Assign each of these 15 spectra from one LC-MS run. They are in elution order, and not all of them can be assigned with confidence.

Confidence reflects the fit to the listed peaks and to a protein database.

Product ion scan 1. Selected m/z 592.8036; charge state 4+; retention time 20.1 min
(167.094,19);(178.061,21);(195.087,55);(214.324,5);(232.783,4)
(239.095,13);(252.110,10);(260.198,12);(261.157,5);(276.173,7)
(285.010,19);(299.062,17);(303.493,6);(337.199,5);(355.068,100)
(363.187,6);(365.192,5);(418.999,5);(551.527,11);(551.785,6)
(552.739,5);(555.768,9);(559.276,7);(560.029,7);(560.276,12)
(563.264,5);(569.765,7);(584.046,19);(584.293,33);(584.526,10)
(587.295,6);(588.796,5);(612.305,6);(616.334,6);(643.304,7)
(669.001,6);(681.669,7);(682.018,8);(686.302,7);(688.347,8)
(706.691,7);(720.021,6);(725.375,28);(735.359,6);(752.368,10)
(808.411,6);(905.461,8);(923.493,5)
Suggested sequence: GHGLGHGHEQQHGLGHGHKFKL, probability 0.90
Monoisotopic mass: 2367.1846 Da; Precursor error: +0.3 ppm; Bonds covered: 7 of 21; Stretches of unproven order: G1-H2, G5-H6, G7-H8, E9-Q11, H12-F20, K21-L22
Peak assignments:
b2: 195.087
y20 3+: 725.375
a2: 167.094
y2: 260.198
b3: 252.110
y16 2+: 905.461
b11 2+: 569.765
b6: 559.276
y14 2+: 808.411
b4: 365.192
a4: 337.199

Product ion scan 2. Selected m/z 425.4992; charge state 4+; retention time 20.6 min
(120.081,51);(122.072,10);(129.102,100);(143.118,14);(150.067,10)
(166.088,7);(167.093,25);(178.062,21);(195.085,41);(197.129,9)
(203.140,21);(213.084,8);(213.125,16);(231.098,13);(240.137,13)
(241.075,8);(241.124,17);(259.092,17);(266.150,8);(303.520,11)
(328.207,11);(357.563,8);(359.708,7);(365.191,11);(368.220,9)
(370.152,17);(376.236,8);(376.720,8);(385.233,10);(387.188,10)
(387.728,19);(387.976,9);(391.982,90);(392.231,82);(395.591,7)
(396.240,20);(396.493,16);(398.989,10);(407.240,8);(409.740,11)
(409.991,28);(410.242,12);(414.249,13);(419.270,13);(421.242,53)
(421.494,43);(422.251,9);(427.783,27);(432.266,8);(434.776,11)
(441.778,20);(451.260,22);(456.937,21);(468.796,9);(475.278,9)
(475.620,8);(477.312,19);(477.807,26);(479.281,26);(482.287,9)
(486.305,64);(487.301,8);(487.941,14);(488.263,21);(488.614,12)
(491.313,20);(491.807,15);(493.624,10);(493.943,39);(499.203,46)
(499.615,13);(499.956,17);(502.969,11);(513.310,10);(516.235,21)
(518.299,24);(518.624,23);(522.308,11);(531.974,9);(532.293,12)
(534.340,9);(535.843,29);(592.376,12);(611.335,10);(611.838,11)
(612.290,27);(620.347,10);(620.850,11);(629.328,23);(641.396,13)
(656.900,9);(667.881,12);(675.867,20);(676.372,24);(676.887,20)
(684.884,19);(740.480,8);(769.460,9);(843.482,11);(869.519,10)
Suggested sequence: KEEELVKVREKQLA, probability 0.99
Monoisotopic mass: 1697.9676 Da; Precursor error: +0.1 ppm; Bonds covered: 8 of 13; Stretches of unproven order: K1-E3, V8-E10, L13-A14
Peak assignments:
y8 2+: 486.305
prec-NH3 4+: 421.242
b4-NH3: 499.203
prec-NH3 4+ iso1: 421.494
y9 2+: 535.843
b5-NH3: 612.290
b11-NH3 2+: 676.372
b11 3+: 456.937
y2: 203.140
b4: 516.235
b11 2+: 684.884
b2-H2O: 240.137
int. REK: 414.249
b12 3+: 499.615
y10 2+: 592.376
b10-H2O 2+: 611.838
b10 2+: 620.850
b3: 387.188
y7 2+: 422.251
y11 2+: 656.900
y9 3+: 357.563

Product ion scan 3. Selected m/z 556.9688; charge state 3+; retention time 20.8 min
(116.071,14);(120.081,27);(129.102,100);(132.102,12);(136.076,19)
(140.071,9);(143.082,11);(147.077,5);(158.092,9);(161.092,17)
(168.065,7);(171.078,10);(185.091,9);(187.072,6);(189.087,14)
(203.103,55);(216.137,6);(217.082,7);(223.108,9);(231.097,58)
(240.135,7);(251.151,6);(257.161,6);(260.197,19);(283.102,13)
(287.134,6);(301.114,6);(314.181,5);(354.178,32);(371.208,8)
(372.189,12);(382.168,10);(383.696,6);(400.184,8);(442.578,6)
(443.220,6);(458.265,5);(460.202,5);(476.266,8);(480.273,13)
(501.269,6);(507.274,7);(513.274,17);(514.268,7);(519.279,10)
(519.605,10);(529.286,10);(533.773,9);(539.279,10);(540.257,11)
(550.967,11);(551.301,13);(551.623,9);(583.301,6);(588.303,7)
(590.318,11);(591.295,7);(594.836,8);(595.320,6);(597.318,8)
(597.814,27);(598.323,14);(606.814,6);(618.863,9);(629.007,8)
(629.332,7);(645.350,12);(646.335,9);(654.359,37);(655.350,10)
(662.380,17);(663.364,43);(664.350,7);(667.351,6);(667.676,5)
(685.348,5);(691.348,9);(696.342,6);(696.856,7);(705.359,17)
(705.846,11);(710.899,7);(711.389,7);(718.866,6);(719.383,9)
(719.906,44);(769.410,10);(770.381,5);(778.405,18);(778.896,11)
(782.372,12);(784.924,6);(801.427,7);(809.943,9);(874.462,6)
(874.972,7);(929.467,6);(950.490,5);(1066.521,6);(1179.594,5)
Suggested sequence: TELHERLAKDSEKL, probability 0.99
Monoisotopic mass: 1667.8842 Da; Precursor error: +0.2 ppm; Bonds covered: 9 of 13; Stretches of unproven order: T1-E2, E5-R6, L7-A8, S11-E12
Peak assignments:
b2: 231.097
a2: 203.103
y12 2+: 719.906
y11 2+: 663.364
y11-H2O 2+: 654.359
y2: 260.197
b12 2+: 705.359
prec-NH3 3+: 551.301
y12 3+: 480.273
y1: 132.102
prec-H2O 3+: 550.967
b13 2+: 769.410
y6: 719.383
y10 2+: 594.836
b10 2+: 597.318
y4: 476.266
b10-H2O 2+: 588.303
y12-H2O 2+: 710.899
y5: 591.295
y12-NH3 2+: 711.389
b12-H2O 2+: 696.342
y11 3+: 442.578
b6 2+: 383.696
b8: 950.490
int. KDSE: 460.202
y4-H2O: 458.265

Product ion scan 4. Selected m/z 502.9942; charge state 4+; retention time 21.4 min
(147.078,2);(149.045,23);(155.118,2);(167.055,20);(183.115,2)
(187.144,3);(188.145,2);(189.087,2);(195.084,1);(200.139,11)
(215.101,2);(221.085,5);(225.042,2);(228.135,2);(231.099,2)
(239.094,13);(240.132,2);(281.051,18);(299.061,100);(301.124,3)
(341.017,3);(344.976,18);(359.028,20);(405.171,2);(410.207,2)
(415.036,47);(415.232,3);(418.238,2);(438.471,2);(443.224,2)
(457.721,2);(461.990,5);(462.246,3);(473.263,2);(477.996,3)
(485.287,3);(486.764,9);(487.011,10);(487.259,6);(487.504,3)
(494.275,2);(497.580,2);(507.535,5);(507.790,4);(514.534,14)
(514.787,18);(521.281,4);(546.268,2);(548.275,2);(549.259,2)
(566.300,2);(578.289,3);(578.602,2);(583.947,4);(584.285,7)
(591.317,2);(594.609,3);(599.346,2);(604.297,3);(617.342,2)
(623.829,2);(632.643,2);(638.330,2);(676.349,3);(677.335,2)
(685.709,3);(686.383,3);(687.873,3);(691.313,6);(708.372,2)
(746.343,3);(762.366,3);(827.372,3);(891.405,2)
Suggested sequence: NIKYHEEFEKSRMGPSG, probability 0.90
Monoisotopic mass: 2007.9473 Da; Precursor error: +0.2 ppm; Bonds covered: 7 of 16; Stretches of unproven order: N1-I2, Y4-E7, F8-E9, R12-G14, P15-G17
Peak assignments:
a2: 200.139
b14 3+ iso1: 584.285
y7: 691.313
b14 3+: 583.947
y15 3+: 594.609
y14 2+: 827.372
y6: 604.297
b5-H2O: 638.330
y15 2+: 891.405
y8 2+: 410.207
b7 2+: 457.721
b2: 228.135
y10 2+: 548.275

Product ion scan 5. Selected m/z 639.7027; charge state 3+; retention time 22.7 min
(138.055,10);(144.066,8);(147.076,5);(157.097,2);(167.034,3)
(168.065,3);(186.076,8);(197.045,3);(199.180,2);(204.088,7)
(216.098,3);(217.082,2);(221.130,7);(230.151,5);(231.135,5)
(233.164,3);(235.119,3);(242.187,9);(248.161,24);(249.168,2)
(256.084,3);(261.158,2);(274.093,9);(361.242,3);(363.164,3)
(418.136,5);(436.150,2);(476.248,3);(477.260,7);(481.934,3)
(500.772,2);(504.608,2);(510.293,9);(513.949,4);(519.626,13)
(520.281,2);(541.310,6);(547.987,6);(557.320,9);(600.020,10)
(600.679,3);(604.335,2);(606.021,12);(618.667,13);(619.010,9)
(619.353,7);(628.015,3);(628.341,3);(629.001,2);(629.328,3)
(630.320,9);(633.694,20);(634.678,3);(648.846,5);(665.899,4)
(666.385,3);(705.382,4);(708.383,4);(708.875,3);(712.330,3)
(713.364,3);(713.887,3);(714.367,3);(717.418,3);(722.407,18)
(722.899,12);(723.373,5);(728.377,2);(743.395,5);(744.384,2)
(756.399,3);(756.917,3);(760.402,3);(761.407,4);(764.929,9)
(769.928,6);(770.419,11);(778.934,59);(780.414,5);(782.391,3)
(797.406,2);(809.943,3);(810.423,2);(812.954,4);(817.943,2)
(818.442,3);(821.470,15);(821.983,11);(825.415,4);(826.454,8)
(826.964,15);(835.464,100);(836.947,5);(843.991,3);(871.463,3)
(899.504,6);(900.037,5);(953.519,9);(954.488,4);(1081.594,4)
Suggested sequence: [-17.0265]-QDGGKSRLKKSQFLIKT, probability 0.99
Monoisotopic mass: 1916.0843 Da; Precursor error: +1.0 ppm; Bonds covered: 8 of 16; Stretches of unproven order: Q1-R7, S11-Q12, F13-L14
Peak assignments:
b15 2+: 835.464
b14 2+: 778.934
y2: 248.161
prec-H2O 3+: 633.694
b15-NH3 2+: 826.964
b14-NH3 2+: 770.419
b9: 953.519
int. LK: 242.187
b15-H2O 2+: 826.454
b9 2+: 477.260
b14-H2O 2+: 769.928
b10 2+: 541.310
b16 2+: 899.504
b12 2+: 648.846
y2-NH3: 231.135
y2-H2O: 230.151
b8: 825.415
b10: 1081.594
int. SQFL: 476.248
b7: 712.330
y3: 361.242
int. SQ: 216.098
int. SQF: 363.164
int. FL-CO: 233.164
b13-NH3 2+: 713.887
int. FL: 261.158

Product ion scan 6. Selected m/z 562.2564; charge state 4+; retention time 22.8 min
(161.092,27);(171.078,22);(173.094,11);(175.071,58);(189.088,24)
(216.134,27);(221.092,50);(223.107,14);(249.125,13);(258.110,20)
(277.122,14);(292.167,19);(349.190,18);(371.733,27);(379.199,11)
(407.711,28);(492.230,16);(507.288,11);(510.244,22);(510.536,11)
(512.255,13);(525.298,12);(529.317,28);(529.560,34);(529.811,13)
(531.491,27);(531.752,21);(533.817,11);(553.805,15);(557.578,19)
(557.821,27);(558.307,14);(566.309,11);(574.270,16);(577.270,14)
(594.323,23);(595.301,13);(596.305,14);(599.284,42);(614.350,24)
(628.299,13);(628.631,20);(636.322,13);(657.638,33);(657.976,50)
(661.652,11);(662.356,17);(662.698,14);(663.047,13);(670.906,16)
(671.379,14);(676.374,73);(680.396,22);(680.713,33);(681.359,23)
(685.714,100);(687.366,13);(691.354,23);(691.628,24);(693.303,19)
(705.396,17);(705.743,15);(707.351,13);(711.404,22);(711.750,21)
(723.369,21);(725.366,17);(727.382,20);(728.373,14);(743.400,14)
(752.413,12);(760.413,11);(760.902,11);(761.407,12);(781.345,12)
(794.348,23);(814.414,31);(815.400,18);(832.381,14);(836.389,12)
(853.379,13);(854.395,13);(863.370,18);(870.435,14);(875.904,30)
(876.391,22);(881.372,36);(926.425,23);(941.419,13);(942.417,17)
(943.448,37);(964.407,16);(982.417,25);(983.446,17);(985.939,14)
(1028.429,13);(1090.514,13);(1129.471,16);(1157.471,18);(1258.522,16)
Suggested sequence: SSTSYNRGDSTFESKSYKMA, probability 0.99
Monoisotopic mass: 2244.9957 Da; Precursor error: +0.3 ppm; Bonds covered: 13 of 19; Stretches of unproven order: N6-G8, D9-T11, M19-A20
Peak assignments:
b2: 175.071
y17 3+ iso1: 657.976
y2: 221.092
y5: 599.284
y8: 943.448
y17 3+: 657.638
y7: 814.414
y7 2+: 407.711
y8-NH3: 926.425
y6: 727.382
b3-H2O: 258.110
y16 3+: 628.631
y3: 349.190
y16 2+: 942.417
y15 3+: 574.270
y17 2+: 985.939
b8: 853.379
y9: 1090.514
y4: 512.255
int. KSY: 379.199

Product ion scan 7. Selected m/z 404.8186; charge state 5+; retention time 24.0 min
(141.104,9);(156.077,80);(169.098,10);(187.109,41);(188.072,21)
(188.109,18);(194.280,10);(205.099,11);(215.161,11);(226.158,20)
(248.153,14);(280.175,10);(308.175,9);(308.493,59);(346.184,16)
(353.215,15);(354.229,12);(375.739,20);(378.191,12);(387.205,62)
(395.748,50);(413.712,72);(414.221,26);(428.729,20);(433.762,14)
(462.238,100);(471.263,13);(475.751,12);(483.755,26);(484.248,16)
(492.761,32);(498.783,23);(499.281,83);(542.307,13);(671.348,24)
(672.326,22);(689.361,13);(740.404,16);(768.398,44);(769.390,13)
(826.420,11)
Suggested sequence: KPPFSDKPSIPAGRSLGEH, probability 0.90
Monoisotopic mass: 2019.0538 Da; Precursor error: +1.4 ppm; Bonds covered: 7 of 18; Stretches of unproven order: K1-P2, P3-D6, K7-S9, G13-E18
Peak assignments:
y9 2+: 462.238
y1: 156.077
y8 2+: 413.712
y9 3+: 308.493
b9 2+: 492.761
b9-H2O 2+: 483.755
b6: 672.326
b2: 226.158
b9-NH3 2+: 484.248
y10 3+: 346.184
y7 2+: 378.191
y8: 826.420
int. PA: 169.098
int. PA-CO: 141.104

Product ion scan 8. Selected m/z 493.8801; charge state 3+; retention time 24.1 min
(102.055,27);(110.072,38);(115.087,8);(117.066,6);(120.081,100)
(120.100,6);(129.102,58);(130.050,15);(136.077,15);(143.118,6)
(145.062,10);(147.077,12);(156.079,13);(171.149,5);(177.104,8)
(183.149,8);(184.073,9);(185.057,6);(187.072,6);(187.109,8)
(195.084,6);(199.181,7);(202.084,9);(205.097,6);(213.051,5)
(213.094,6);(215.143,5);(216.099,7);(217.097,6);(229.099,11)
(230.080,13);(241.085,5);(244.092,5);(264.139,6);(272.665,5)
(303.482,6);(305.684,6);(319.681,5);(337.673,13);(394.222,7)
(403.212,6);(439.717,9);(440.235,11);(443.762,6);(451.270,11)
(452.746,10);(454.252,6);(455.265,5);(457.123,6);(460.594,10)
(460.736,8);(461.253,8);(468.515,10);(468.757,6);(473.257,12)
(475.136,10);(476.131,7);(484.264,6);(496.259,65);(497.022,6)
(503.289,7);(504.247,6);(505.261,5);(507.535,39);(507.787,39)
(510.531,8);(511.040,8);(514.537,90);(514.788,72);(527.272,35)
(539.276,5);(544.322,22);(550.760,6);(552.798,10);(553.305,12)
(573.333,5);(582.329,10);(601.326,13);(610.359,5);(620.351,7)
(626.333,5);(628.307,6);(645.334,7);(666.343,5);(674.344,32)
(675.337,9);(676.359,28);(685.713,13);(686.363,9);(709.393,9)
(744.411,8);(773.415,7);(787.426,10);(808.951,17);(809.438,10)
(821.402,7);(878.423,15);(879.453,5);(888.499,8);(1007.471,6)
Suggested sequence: NDNEEGFFSARGH, probability 0.99
Monoisotopic mass: 1478.6175 Da; Precursor error: +0.7 ppm; Bonds covered: 9 of 12; Stretches of unproven order: N1-D2, N3-E4, A10-R11
Peak assignments:
imm(F): 120.081
imm(H): 110.072
y5: 527.272
y6: 674.344
imm(E): 102.055
y8: 878.423
y1: 156.079
b2: 230.080
y6 2+: 337.673
y4: 440.235
y8 2+: 439.717
a2: 202.084
y7: 821.402
y9 2+: 504.247
y9: 1007.471
y5 2+: 264.139
y2: 213.094
b2-NH3: 213.051

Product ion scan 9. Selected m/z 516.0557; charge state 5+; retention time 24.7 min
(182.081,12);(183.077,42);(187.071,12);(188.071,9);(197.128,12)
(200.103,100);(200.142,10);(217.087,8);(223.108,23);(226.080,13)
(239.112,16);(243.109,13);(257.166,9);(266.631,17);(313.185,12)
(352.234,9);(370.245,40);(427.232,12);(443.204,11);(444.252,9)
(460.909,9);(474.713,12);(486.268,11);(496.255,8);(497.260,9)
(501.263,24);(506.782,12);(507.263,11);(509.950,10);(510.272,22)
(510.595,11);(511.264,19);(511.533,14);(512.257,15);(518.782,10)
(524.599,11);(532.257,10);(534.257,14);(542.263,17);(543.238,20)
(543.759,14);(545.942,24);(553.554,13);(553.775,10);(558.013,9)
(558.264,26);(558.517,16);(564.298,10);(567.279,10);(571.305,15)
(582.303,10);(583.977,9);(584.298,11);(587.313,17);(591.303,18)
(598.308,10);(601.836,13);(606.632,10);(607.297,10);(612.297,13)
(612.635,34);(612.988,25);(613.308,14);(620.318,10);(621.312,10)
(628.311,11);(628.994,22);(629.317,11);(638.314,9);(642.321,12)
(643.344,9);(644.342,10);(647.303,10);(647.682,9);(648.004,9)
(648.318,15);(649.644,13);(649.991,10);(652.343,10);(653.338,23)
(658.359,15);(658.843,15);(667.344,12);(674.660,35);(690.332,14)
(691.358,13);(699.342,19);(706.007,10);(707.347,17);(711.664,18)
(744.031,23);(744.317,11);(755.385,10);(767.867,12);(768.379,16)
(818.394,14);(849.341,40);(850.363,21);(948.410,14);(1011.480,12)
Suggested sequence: AQINQGESITHALKHVSDDM[+15.9949]KTH, probability 0.98
Monoisotopic mass: 2575.2449 Da; Precursor error: -1.1 ppm; Bonds covered: 12 of 22; Stretches of unproven order: A1-Q2, G6-E7, S8-I9, A12-K14, S17-D19, M20-H23
Peak assignments:
b2: 200.103
b2-NH3: 183.077
y7: 849.341
y18 3+: 674.660
y16 3+: 612.635
y14 3+: 545.942
y9 2+: 543.238
y12 2+: 699.342
y4 2+: 266.631
y2-H2O: 239.112
y13 3+: 512.257
y12-H2O 2+: 690.332
y8: 948.410
y14 2+: 818.394
y18 2+: 1011.480
y12-CH4SO 2+: 667.344
y13 2+: 767.867
b4: 427.232
y8 2+: 474.713
b3: 313.185
y4: 532.257

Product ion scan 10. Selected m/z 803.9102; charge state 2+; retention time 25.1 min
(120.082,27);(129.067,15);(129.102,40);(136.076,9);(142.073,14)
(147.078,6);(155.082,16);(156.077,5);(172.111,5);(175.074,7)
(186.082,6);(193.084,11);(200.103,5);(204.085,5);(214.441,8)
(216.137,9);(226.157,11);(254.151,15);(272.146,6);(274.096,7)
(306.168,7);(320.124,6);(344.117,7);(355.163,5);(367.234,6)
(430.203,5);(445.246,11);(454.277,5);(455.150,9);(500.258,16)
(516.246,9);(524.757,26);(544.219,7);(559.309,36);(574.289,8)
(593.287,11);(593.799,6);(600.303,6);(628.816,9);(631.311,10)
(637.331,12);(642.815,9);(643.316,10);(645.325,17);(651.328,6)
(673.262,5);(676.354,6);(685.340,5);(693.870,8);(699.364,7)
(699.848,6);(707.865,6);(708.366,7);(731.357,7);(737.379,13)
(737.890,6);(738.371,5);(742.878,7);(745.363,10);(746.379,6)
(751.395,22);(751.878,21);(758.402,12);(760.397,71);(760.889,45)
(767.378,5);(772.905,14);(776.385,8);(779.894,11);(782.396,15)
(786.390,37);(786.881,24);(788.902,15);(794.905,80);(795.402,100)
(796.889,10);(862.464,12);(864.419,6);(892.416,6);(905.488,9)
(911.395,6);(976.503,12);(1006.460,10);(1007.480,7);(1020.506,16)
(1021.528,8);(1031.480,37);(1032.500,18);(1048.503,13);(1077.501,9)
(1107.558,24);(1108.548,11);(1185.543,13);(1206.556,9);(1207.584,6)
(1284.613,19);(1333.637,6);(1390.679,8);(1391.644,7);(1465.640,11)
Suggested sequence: GAAGSRMNFRPGVLSS, probability 0.99
Monoisotopic mass: 1605.8046 Da; Precursor error: +0.8 ppm; Bonds covered: 10 of 15; Stretches of unproven order: G1-A2, G4-R6, P11-V13
Peak assignments:
prec-NH3 2+: 795.402
prec-H2O 2+: 794.905
b10-NH3: 1031.480
y6: 559.309
imm(F): 120.082
b10 2+: 524.757
y10: 1107.558
b15 2+: 751.395
b13-NH3: 1284.613
int. PG: 155.082
b6: 500.258
b2: 129.067
int. PGV: 254.151
b10: 1048.503
b12-NH3: 1185.543
y8: 862.464
y9: 976.503
y2: 193.084
b12-NH3 2+: 593.287
b13-NH3 2+ iso1: 643.316
b10-NH3 2+: 516.246
b13-NH3 2+: 642.815
y13-NH3: 1390.679
y2-H2O: 175.074
b15-NH3 2+: 742.878
y14-NH3 2+: 731.357
y3: 306.168
b14 2+ iso1: 708.366
b14-NH3 2+: 699.364
int. PGVL: 367.234
a9: 864.419
b9: 892.416
b13 2+: 651.328
b14 2+: 707.865
b3: 200.103
a3: 172.111

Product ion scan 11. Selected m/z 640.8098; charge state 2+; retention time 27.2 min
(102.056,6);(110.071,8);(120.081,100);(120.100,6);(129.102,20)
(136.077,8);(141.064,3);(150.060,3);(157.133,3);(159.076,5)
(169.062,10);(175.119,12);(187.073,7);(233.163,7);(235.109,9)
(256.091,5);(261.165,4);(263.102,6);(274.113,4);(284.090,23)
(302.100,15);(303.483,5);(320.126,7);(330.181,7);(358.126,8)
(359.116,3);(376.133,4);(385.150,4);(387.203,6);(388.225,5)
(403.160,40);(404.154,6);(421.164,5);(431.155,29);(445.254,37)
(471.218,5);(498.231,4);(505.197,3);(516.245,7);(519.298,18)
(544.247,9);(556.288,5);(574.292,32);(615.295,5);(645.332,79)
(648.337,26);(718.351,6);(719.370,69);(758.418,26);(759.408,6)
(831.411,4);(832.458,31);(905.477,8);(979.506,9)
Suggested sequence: GEDFAIVASDTR, probability 0.60 or GEDFIAVASDTR, probability 0.25
The peaks leave doubt about the order of one residue pair.
Peak assignments under the best match:
imm(F): 120.081
y8: 832.458
b4-H2O: 431.155
y6: 648.337
b3-H2O: 284.090
b3: 302.100
y1: 175.119
b2-H2O: 169.062
b2: 187.073
imm(E): 102.056
a2: 159.076

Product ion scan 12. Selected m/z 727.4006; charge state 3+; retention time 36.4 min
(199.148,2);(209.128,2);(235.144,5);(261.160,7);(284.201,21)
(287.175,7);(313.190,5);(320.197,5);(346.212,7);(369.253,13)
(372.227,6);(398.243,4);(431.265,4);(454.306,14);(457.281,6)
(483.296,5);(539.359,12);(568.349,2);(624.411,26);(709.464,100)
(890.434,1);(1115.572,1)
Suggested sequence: KYYLQGAKIPKPEASFSPR, probability 0.60
Peak assignments:
y8: 890.434
y10: 1115.572

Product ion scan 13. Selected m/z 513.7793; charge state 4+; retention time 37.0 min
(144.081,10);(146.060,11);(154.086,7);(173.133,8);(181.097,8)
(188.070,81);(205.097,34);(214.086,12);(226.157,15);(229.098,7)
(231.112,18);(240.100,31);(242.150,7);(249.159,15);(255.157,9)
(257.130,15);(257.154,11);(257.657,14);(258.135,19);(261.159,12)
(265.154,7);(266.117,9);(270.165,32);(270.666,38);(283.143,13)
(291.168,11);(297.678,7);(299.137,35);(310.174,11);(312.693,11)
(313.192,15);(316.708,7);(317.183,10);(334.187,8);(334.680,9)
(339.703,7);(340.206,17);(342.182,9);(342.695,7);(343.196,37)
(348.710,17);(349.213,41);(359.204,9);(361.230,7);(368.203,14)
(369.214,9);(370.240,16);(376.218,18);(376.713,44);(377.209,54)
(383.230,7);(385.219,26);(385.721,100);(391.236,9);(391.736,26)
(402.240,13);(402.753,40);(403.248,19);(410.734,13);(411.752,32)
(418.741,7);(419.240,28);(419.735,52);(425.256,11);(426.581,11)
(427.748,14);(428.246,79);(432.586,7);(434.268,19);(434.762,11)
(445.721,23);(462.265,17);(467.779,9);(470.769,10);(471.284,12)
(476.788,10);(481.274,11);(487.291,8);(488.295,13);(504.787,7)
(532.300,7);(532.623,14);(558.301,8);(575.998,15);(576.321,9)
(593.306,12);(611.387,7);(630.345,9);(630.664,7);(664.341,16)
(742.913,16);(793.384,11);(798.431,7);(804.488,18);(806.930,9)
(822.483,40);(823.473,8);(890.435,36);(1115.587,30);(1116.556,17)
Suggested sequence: YYLQGAKIPKPEASFSPR, probability 0.90
Monoisotopic mass: 2051.0840 Da; Precursor error: +2.0 ppm; Bonds covered: 9 of 17; Stretches of unproven order: L3-Q4, G5-I8, P9-K10, S14-F15, S16-R18
Peak assignments:
y8: 890.435
a2: 299.137
y10: 1115.587
y8 2+: 445.721
y14 2+: 742.913
y6: 664.341
y16 3+: 575.998
y5: 593.306
y7: 793.384
y17 3+: 630.345
y3: 359.204
y3-NH3: 342.182
y10 2+: 558.301
y15-NH3 2+: 798.431

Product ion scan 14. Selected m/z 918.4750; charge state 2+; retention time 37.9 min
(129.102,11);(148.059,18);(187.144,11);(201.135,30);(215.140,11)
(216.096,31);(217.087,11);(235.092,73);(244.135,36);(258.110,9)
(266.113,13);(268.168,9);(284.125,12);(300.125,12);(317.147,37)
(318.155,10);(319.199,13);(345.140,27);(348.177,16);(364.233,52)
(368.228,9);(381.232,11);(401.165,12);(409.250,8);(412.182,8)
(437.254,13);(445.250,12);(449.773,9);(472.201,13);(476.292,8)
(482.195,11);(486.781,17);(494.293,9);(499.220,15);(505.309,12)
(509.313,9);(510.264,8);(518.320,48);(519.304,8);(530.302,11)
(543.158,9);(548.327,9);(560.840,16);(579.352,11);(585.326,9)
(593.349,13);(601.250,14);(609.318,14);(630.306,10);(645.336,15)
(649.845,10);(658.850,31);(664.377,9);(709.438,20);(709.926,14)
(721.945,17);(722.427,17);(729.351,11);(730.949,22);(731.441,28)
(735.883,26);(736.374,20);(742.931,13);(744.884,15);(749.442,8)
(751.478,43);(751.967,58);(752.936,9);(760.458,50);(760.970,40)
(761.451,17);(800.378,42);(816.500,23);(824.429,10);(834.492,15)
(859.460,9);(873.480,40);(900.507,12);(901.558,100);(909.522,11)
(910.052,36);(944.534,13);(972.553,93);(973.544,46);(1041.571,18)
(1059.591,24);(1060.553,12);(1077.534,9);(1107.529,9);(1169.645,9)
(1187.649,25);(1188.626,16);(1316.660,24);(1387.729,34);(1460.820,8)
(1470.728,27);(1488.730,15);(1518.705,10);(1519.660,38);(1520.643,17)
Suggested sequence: LLHPSPDLVSQEATLSE, probability 0.99
Monoisotopic mass: 1834.9313 Da; Precursor error: +2.3 ppm; Bonds covered: 11 of 16; Stretches of unproven order: L1-H3, P4-S5, P6-L8
Peak assignments:
b9: 972.553
y2: 235.092
b3: 364.233
b8: 873.480
b13: 1387.729
b12 2+: 658.850
int. SQE: 345.140
b14-H2O 2+: 735.883
b11: 1187.649
b12: 1316.660
b10: 1059.591
b14-NH3 2+: 736.374
y1: 148.059
b10-H2O: 1041.571
b9 2+: 486.781
y3: 348.177
b14 2+: 744.884
b8 2+: 437.254
b10 2+: 530.302
b12-H2O 2+: 649.845
b11-H2O 2+: 585.326
b5: 548.327
b11-H2O: 1169.645

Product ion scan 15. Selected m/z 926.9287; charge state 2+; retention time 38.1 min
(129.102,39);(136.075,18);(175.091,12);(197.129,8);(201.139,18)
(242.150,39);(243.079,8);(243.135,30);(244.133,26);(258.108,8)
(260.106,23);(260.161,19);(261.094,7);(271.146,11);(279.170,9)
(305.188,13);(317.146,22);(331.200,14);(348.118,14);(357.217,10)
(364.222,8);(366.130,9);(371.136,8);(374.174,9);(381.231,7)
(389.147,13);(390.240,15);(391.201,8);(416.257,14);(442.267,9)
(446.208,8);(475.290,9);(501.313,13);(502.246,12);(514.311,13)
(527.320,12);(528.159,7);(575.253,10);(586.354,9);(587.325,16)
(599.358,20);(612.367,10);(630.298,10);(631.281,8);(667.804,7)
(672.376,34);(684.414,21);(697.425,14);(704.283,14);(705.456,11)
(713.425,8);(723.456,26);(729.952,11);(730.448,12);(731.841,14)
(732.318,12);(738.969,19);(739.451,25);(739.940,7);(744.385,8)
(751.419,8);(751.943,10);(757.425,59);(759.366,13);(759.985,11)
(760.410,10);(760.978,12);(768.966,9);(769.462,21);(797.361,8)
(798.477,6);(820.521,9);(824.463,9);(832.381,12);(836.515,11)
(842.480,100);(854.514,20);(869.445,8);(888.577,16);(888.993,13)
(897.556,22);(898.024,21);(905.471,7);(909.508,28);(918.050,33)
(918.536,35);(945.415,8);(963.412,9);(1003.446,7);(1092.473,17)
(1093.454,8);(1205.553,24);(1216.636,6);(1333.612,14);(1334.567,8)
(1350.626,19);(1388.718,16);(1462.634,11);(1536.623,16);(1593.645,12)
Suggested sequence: AMKDEEKMEIQEMQL, probability 0.75 or AMKDEEKMELQEMQL, probability 0.25
I/L variants: identical fragment masses.
Peak assignments under the best match:
y2-H2O: 242.150
y2-NH3: 243.135
b10: 1205.553
y2: 260.161
b9: 1092.473
b11: 1333.612
b12 2+: 731.841
b6: 704.283
a2: 175.091
b7: 832.381
b12: 1462.634
y5-H2O: 630.298
b5: 575.253
b8: 963.412
y3-NH3: 374.174
b13 2+: 797.361
b4: 446.208
b8-H2O: 945.415
y5-NH3: 631.281
y3: 391.201
y8-H2O: 1003.446

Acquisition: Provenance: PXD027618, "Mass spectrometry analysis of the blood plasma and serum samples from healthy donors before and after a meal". Sample: Homo sapiens. Healthy donors gave serum before a meal and 3, 5, 7 and 9 h after a meal to follow how microbiota-derived (non-human) peptides in the bloodstream change over time after food intake. Serum peptidomes were searched against a combined human and human-microbiota protein database. Sample details: material: blood serum; clinical group: healthy; extract: endogenous peptides (below 10 kDa ultrafiltrate, C18 desalted). Keep in mind that nobody digested this sample with a protease before measuring it. Acquisition instrument: Q Exactive HF.